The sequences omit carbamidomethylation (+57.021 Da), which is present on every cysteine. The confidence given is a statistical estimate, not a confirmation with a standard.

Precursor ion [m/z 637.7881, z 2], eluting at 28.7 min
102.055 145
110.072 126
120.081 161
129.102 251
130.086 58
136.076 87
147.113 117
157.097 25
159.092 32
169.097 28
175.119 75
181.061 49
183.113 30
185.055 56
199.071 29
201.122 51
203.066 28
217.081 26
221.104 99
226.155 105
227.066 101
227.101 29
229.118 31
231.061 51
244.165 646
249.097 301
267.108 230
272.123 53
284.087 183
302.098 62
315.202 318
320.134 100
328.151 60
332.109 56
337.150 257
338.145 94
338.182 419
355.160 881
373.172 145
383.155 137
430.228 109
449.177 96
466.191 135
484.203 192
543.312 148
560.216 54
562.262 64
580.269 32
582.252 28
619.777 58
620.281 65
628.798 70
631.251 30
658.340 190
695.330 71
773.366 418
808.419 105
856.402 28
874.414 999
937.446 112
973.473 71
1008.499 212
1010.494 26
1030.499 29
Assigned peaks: y1 at 147.113, y2 at 244.165, y3 at 315.202, y4 at 430.228, y5 at 543.312, y6 at 658.340, y7 at 773.366, y8 at 874.414, y9 at 973.473, y10 at 1030.499, b3 at 302.098, y1-H2O at 129.102, y1-NH3 at 130.086, y2-H2O at 226.155, y8-H2O at 856.402, b2-H2O at 227.066, b3-H2O at 284.087, b4-H2O at 383.155, b5-H2O at 484.203, a1 at 102.055, a2 at 217.081, GV internal at 157.097, AP internal at 169.097, VT-H2O internal at 183.113, VT internal at 201.122, DD-CO internal at 203.066, DL internal at 229.118, DD internal at 231.061, N[+0.9840]GV internal at 272.123, TDD internal at 332.109, N[+0.9840]GVT internal at 373.172
Rank 1: EN[+0.9840]GVTDDLDAPK - 0.90
Formula: C52H83N13O24
Calculated mass: 1273.5674 Da
Precursor error: -4.5 ppm
Intensity explained: 53%
Bonds covered: 10 of 11
Protein match: ATP-dependent RNA helicase DDX50 (DDX50, Q9BQ39)
Location: 49-60
Taxon: Homo sapiens
Residues whose order the peaks leave open: E1-N2

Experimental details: Source organism: Homo sapiens. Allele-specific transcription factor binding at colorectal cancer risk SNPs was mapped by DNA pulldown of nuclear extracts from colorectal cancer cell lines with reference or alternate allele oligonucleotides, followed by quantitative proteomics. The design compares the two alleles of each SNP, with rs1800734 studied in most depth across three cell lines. Sample details: strain: LoVo. Protein cleavage by trypsin. Acquired with HCD fragmentation.